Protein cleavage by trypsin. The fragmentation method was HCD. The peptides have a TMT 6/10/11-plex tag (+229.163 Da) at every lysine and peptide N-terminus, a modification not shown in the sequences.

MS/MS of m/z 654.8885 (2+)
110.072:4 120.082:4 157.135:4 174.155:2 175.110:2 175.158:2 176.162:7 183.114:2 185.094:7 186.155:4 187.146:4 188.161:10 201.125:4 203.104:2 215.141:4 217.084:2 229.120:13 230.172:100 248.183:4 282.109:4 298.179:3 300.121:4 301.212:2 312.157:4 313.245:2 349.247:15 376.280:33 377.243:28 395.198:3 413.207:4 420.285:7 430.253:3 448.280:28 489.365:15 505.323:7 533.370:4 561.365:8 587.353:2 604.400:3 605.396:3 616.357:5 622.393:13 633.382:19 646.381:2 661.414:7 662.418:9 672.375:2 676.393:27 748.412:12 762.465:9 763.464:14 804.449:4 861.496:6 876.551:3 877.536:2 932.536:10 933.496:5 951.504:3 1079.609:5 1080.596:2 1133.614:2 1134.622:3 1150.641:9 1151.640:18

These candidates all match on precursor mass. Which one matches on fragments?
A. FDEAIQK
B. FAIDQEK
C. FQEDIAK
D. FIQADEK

B, peptide FAIDQEK. Number of matched b and y ions: 4 for A, 12 for B, 4 for C and 6 for D.

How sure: confident
What each peak is:
230.172  cleaved tag
376.280  y1
448.280  b2
377.243  b1
676.393  b4
633.382  y3
349.247  a1
229.120  int ID
748.412  y4
932.536  y6
561.365  b3
505.323  y2
420.285  a2
861.496  y5
616.357  y3-NH3
933.496  b6
804.449  b5
201.125  int ID-CO
533.370  a3
120.082  imm(F)
646.381  precursor-NH3^2